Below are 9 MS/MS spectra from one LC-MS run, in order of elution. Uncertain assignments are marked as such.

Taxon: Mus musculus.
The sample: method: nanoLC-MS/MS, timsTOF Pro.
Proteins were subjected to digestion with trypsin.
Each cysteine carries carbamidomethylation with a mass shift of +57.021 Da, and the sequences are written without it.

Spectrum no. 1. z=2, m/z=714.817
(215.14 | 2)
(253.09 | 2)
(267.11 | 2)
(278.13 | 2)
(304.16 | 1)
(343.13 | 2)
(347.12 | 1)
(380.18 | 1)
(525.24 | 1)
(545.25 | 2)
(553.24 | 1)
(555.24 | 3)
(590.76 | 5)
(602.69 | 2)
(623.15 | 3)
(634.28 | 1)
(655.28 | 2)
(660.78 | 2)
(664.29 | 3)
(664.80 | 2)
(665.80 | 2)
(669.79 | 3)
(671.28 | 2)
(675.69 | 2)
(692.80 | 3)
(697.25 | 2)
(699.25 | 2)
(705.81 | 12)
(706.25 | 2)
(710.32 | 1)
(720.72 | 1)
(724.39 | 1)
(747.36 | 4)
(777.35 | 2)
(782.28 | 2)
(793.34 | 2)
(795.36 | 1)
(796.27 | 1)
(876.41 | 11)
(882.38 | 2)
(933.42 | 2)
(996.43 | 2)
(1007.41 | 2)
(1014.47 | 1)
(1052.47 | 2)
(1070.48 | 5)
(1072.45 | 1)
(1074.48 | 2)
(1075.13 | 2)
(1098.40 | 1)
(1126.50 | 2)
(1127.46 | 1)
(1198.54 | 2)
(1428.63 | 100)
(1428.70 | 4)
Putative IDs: unassigned

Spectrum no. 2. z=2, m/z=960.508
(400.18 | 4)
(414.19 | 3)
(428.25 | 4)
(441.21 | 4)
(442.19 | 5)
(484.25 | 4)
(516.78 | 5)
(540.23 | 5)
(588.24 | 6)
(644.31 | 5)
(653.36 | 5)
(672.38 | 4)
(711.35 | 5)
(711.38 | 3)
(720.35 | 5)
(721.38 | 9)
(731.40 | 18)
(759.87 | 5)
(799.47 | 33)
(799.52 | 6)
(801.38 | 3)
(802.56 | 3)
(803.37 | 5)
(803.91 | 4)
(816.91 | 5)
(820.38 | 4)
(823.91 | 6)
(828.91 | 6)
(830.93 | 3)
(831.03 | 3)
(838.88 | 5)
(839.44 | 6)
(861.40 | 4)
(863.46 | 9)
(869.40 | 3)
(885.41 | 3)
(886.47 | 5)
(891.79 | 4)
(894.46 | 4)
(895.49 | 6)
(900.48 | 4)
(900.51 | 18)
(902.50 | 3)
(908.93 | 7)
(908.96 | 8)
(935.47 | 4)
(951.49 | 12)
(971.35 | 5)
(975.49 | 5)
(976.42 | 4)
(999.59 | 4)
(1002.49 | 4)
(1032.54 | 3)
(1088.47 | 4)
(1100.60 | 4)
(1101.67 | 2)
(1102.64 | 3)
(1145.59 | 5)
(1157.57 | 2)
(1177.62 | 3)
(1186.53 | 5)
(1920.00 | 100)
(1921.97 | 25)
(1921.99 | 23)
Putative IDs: {"LSGSNPYTTVTPQIINSK": "fairly high, 90%"}
PTMs: none; Residues the ladder does not order: L1-N5, P6-T8, P12-K18
Explained peaks:
(400.18 | 4) = ?
(414.19 | 3) = ?
(428.25 | 4) = ?
(441.21 | 4) = b5-18
(442.19 | 5) = b5-17
(484.25 | 4) = ?
(516.78 | 5) = ?
(540.23 | 5) = ?
(588.24 | 6) = ?
(644.31 | 5) = ?
(653.36 | 5) = PQIINS internal
(672.38 | 4) = ?
(711.35 | 5) = ?
(711.38 | 3) = ?
(720.35 | 5) = ?
(721.38 | 9) = ?
(731.40 | 18) = y13^2
(759.87 | 5) = ?
(799.47 | 33) = y7
(799.52 | 6) = ?
(801.38 | 3) = ?
(802.56 | 3) = ?
(803.37 | 5) = b8-17
(803.91 | 4) = ?
(816.91 | 5) = ?
(820.38 | 4) = b8
(823.91 | 6) = ?
(828.91 | 6) = ?
(830.93 | 3) = ?
(831.03 | 3) = ?
(838.88 | 5) = ?
(839.44 | 6) = ?
(861.40 | 4) = ?
(863.46 | 9) = ?
(869.40 | 3) = ?
(885.41 | 3) = ?
(886.47 | 5) = ?
(891.79 | 4) = ?
(894.46 | 4) = ?
(895.49 | 6) = ?
(900.48 | 4) = ?
(900.51 | 18) = y8
(902.50 | 3) = ?
(908.93 | 7) = ?
(908.96 | 8) = ?
(935.47 | 4) = ?
(951.49 | 12) = precursor-18^2
(971.35 | 5) = ?
(975.49 | 5) = ?
(976.42 | 4) = ?
(999.59 | 4) = y9
(1002.49 | 4) = b10-18
(1032.54 | 3) = ?
(1088.47 | 4) = ?
(1100.60 | 4) = ?
(1101.67 | 2) = ?
(1102.64 | 3) = ?
(1145.59 | 5) = ?
(1157.57 | 2) = ?
(1177.62 | 3) = ?
(1186.53 | 5) = ?
(1920.00 | 100) = precursor
(1921.97 | 25) = ?
(1921.99 | 23) = ?

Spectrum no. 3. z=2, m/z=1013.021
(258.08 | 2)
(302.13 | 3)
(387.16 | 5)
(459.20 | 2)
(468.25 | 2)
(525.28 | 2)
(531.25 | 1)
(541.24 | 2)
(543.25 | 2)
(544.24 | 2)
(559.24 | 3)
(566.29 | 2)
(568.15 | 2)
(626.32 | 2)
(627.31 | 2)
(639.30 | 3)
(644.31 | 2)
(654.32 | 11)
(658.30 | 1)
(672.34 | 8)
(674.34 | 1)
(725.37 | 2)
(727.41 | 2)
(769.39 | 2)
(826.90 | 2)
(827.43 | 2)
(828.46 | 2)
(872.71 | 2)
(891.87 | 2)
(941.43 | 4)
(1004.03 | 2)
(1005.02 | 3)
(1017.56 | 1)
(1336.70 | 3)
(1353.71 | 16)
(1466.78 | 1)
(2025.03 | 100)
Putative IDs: {"AWEATLPPLNDSVQAEKR": "low, 60%", "something else": "low, 40%"}
Explained peaks:
(258.08 | 2) = ?
(302.13 | 3) = EAT internal
(387.16 | 5) = b3
(459.20 | 2) = ?
(468.25 | 2) = ?
(525.28 | 2) = ?
(531.25 | 1) = ?
(541.24 | 2) = b5-18
(543.25 | 2) = ?
(544.24 | 2) = ?
(559.24 | 3) = b5
(566.29 | 2) = ?
(568.15 | 2) = ?
(626.32 | 2) = ?
(627.31 | 2) = ?
(639.30 | 3) = ?
(644.31 | 2) = ?
(654.32 | 11) = b6-18
(658.30 | 1) = ?
(672.34 | 8) = b6
(674.34 | 1) = ?
(725.37 | 2) = ?
(727.41 | 2) = ?
(769.39 | 2) = b7
(826.90 | 2) = ?
(827.43 | 2) = ?
(828.46 | 2) = ?
(872.71 | 2) = ?
(891.87 | 2) = ?
(941.43 | 4) = ?
(1004.03 | 2) = precursor-18^2
(1005.02 | 3) = ?
(1017.56 | 1) = ?
(1336.70 | 3) = y12-17
(1353.71 | 16) = y12
(1466.78 | 1) = y13
(2025.03 | 100) = precursor

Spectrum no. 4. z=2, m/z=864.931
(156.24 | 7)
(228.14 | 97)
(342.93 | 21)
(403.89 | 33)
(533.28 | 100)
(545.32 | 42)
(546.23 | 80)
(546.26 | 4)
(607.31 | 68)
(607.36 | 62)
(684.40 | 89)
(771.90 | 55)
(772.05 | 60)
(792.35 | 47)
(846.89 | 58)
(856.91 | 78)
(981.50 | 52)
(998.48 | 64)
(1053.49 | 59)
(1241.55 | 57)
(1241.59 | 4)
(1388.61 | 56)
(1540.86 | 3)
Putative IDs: {"NIIFFSTNCVEGTAR": "medium, 75%", "something else": "very low, 25%"}
Explained peaks:
(156.24 | 7) = ?
(228.14 | 97) = b2
(342.93 | 21) = ?
(403.89 | 33) = ?
(533.28 | 100) = y5
(545.32 | 42) = ?
(546.23 | 80) = ?
(546.26 | 4) = ?
(607.31 | 68) = ?
(607.36 | 62) = ?
(684.40 | 89) = ?
(771.90 | 55) = ?
(772.05 | 60) = ?
(792.35 | 47) = y7
(846.89 | 58) = ?
(856.91 | 78) = ?
(981.50 | 52) = ?
(998.48 | 64) = ?
(1053.49 | 59) = ?
(1241.55 | 57) = y11
(1241.59 | 4) = ?
(1388.61 | 56) = y12
(1540.86 | 3) = ?

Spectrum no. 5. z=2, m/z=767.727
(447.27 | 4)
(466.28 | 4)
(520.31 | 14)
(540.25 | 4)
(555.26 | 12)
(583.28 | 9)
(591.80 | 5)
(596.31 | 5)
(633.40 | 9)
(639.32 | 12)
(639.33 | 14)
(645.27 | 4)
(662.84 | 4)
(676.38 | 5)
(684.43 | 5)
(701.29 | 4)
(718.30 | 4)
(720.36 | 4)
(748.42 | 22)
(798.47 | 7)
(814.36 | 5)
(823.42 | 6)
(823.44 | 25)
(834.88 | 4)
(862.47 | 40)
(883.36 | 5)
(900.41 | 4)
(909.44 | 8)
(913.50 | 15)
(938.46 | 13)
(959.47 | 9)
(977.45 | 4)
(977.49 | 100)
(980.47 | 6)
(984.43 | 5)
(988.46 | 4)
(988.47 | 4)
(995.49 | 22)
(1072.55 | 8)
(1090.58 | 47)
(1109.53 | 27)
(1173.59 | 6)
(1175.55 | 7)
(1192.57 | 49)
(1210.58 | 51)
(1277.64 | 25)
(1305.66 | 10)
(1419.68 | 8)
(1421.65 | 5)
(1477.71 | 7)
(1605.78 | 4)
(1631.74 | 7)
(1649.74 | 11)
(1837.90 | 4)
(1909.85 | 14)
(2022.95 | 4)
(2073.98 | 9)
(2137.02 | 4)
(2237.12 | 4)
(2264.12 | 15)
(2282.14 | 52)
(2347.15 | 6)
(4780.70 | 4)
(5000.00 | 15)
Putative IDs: no confident match
Seems to contain ions of: IITHPNFNGNTLDNDIM(ox)LIK, 3+, precursor 767.06. Ions: 633.40 is y5, 676.38 is b6, 748.42 is y6, 823.44 is b7, 862.47 is y7, 977.49 is y8, 1090.58 is y9

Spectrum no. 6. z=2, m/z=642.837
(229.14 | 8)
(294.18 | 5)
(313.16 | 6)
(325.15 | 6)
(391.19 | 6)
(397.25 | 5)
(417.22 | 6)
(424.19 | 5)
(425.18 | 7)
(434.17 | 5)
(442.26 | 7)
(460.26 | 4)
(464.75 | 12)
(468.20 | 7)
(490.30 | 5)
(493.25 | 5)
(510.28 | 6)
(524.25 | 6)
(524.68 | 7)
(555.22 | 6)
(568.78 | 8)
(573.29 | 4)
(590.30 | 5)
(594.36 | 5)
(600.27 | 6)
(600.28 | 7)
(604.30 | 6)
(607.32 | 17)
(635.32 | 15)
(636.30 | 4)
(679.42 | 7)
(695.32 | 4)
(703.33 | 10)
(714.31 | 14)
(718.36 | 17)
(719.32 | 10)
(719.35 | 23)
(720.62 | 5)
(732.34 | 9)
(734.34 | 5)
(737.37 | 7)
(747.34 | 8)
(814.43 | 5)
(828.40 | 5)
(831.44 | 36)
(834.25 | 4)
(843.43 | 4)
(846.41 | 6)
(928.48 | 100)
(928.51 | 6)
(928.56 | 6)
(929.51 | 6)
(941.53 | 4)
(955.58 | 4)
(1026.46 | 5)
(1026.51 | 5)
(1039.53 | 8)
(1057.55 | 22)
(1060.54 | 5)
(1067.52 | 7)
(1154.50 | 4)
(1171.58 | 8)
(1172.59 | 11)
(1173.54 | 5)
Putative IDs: {"INEPINYFFK": "high, 98%"}
PTMs: none; Residues the ladder does not order: Y7-F8, F9-K10
Explained peaks:
(229.14 | 8) = ?
(294.18 | 5) = y2
(313.16 | 6) = ?
(325.15 | 6) = ?
(391.19 | 6) = ?
(397.25 | 5) = ?
(417.22 | 6) = ?
(424.19 | 5) = ?
(425.18 | 7) = NYF internal
(434.17 | 5) = ?
(442.26 | 7) = ?
(460.26 | 4) = ?
(464.75 | 12) = y7^2
(468.20 | 7) = ?
(490.30 | 5) = ?
(493.25 | 5) = ?
(510.28 | 6) = ?
(524.25 | 6) = ?
(524.68 | 7) = ?
(555.22 | 6) = ?
(568.78 | 8) = ?
(573.29 | 4) = ?
(590.30 | 5) = ?
(594.36 | 5) = ?
(600.27 | 6) = ?
(600.28 | 7) = ?
(604.30 | 6) = y4
(607.32 | 17) = ?
(635.32 | 15) = PINYF internal
(636.30 | 4) = ?
(679.42 | 7) = ?
(695.32 | 4) = ?
(703.33 | 10) = ?
(714.31 | 14) = ?
(718.36 | 17) = y5
(719.32 | 10) = ?
(719.35 | 23) = ?
(720.62 | 5) = ?
(732.34 | 9) = ?
(734.34 | 5) = ?
(737.37 | 7) = ?
(747.34 | 8) = ?
(814.43 | 5) = ?
(828.40 | 5) = ?
(831.44 | 36) = y6
(834.25 | 4) = ?
(843.43 | 4) = ?
(846.41 | 6) = ?
(928.48 | 100) = y7
(928.51 | 6) = ?
(928.56 | 6) = ?
(929.51 | 6) = ?
(941.53 | 4) = ?
(955.58 | 4) = ?
(1026.46 | 5) = ?
(1026.51 | 5) = ?
(1039.53 | 8) = y8-18
(1057.55 | 22) = y8
(1060.54 | 5) = ?
(1067.52 | 7) = ?
(1154.50 | 4) = ?
(1171.58 | 8) = y9
(1172.59 | 11) = y9 M+1
(1173.54 | 5) = ?

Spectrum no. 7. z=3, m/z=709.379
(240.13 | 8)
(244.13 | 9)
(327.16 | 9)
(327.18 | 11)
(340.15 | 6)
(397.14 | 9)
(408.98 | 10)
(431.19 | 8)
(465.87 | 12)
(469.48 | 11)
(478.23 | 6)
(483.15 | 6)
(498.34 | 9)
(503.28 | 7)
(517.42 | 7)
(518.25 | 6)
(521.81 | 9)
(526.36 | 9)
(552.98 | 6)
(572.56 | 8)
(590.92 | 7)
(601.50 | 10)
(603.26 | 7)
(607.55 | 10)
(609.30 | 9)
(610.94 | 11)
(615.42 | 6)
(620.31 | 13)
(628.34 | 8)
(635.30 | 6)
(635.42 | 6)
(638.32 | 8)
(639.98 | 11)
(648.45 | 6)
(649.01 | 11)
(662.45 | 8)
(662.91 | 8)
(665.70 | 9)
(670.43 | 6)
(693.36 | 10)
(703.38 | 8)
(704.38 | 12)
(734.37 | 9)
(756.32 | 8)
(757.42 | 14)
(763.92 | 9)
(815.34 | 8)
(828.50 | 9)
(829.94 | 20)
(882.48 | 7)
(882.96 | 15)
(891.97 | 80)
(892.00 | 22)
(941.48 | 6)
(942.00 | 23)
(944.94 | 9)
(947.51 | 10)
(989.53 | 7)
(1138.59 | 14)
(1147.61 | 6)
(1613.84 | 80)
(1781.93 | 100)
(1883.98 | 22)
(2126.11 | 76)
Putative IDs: {"DKTPAPLQHLDTLLDGTYK": "fairly high, 90%"}
PTMs: none; Residues the ladder does not order: D1-K2, P4-A5, P6-Q8, L10-D15, G16-K19
Explained peaks:
(240.13 | 8) = ?
(244.13 | 9) = b2
(327.16 | 9) = b3-18
(327.18 | 11) = ?
(340.15 | 6) = ?
(397.14 | 9) = ?
(408.98 | 10) = ?
(431.19 | 8) = ?
(465.87 | 12) = ?
(469.48 | 11) = ?
(478.23 | 6) = ?
(483.15 | 6) = ?
(498.34 | 9) = ?
(503.28 | 7) = ?
(517.42 | 7) = ?
(518.25 | 6) = ?
(521.81 | 9) = ?
(526.36 | 9) = ?
(552.98 | 6) = ?
(572.56 | 8) = ?
(590.92 | 7) = ?
(601.50 | 10) = ?
(603.26 | 7) = ?
(607.55 | 10) = ?
(609.30 | 9) = ?
(610.94 | 11) = ?
(615.42 | 6) = ?
(620.31 | 13) = ?
(628.34 | 8) = ?
(635.30 | 6) = ?
(635.42 | 6) = ?
(638.32 | 8) = y11^2
(639.98 | 11) = ?
(648.45 | 6) = ?
(649.01 | 11) = ?
(662.45 | 8) = ?
(662.91 | 8) = ?
(665.70 | 9) = ?
(670.43 | 6) = ?
(693.36 | 10) = y12-18^2
(703.38 | 8) = precursor-18^3
(704.38 | 12) = ?
(734.37 | 9) = ?
(756.32 | 8) = ?
(757.42 | 14) = ?
(763.92 | 9) = b14-17^2
(815.34 | 8) = ?
(828.50 | 9) = ?
(829.94 | 20) = b15^2
(882.48 | 7) = y16-18^2
(882.96 | 15) = y16-17^2
(891.97 | 80) = ?
(892.00 | 22) = ?
(941.48 | 6) = ?
(942.00 | 23) = y17^2
(944.94 | 9) = ?
(947.51 | 10) = ?
(989.53 | 7) = ?
(1138.59 | 14) = y10
(1147.61 | 6) = ?
(1613.84 | 80) = y14
(1781.93 | 100) = y16
(1883.98 | 22) = ?
(2126.11 | 76) = ?

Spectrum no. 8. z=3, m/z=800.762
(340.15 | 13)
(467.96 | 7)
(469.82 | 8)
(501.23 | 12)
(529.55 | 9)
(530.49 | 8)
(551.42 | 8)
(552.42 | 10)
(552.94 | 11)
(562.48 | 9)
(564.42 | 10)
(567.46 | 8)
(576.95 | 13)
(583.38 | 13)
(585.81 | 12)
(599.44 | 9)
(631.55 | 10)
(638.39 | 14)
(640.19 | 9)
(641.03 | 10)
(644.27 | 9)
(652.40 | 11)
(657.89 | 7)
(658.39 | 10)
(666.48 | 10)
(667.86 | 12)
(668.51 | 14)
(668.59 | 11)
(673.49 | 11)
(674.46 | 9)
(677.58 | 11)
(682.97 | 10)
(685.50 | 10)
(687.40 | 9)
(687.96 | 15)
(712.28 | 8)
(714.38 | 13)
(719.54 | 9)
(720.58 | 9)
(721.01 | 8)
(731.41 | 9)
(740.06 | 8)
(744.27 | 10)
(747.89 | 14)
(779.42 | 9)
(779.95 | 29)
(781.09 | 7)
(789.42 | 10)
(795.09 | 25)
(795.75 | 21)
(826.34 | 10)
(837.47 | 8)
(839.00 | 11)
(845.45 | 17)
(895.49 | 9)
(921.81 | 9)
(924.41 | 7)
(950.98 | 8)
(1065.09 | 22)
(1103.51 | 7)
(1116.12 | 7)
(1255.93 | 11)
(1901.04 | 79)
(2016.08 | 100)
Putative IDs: not identified

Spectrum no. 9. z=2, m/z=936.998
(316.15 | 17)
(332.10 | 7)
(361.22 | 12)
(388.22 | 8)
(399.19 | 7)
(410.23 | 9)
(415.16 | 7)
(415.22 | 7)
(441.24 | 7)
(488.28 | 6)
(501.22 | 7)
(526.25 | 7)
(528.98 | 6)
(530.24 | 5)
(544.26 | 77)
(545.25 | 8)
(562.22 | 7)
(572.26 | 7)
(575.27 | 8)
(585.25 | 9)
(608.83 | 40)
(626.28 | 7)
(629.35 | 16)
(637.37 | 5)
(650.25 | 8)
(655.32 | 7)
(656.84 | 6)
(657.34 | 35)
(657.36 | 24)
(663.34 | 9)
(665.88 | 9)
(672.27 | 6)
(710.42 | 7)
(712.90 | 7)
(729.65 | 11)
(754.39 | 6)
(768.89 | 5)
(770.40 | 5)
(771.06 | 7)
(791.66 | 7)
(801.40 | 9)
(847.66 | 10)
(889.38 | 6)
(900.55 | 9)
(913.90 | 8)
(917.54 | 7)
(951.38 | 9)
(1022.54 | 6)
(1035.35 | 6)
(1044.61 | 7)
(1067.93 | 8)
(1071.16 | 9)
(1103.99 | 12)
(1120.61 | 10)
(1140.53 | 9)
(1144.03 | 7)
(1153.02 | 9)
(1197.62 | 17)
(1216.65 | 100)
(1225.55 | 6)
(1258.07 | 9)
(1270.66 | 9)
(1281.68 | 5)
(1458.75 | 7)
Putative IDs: {"SDIVEIPPELQFSSIAK": "fairly high, 90%"}
PTMs: none; Residues the ladder does not order: S1-I3, E9-K17
Explained peaks:
(316.15 | 17) = b3
(332.10 | 7) = ?
(361.22 | 12) = ?
(388.22 | 8) = ?
(399.19 | 7) = ?
(410.23 | 9) = ?
(415.16 | 7) = ?
(415.22 | 7) = b4
(441.24 | 7) = ?
(488.28 | 6) = y5-17
(501.22 | 7) = ?
(526.25 | 7) = b5-18
(528.98 | 6) = ?
(530.24 | 5) = ?
(544.26 | 77) = b5
(545.25 | 8) = ?
(562.22 | 7) = ?
(572.26 | 7) = ?
(575.27 | 8) = ?
(585.25 | 9) = ?
(608.83 | 40) = y11^2
(626.28 | 7) = ?
(629.35 | 16) = a6
(637.37 | 5) = ?
(650.25 | 8) = ?
(655.32 | 7) = ?
(656.84 | 6) = ?
(657.34 | 35) = b6
(657.36 | 24) = ?
(663.34 | 9) = ?
(665.88 | 9) = ?
(672.27 | 6) = ?
(710.42 | 7) = ?
(712.90 | 7) = ?
(729.65 | 11) = ?
(754.39 | 6) = b7
(768.89 | 5) = ?
(770.40 | 5) = ?
(771.06 | 7) = ?
(791.66 | 7) = ?
(801.40 | 9) = ?
(847.66 | 10) = ?
(889.38 | 6) = ?
(900.55 | 9) = ?
(913.90 | 8) = ?
(917.54 | 7) = ?
(951.38 | 9) = ?
(1022.54 | 6) = y9
(1035.35 | 6) = ?
(1044.61 | 7) = ?
(1067.93 | 8) = ?
(1071.16 | 9) = ?
(1103.99 | 12) = ?
(1120.61 | 10) = ?
(1140.53 | 9) = ?
(1144.03 | 7) = ?
(1153.02 | 9) = ?
(1197.62 | 17) = ?
(1216.65 | 100) = y11
(1225.55 | 6) = ?
(1258.07 | 9) = ?
(1270.66 | 9) = ?
(1281.68 | 5) = ?
(1458.75 | 7) = y13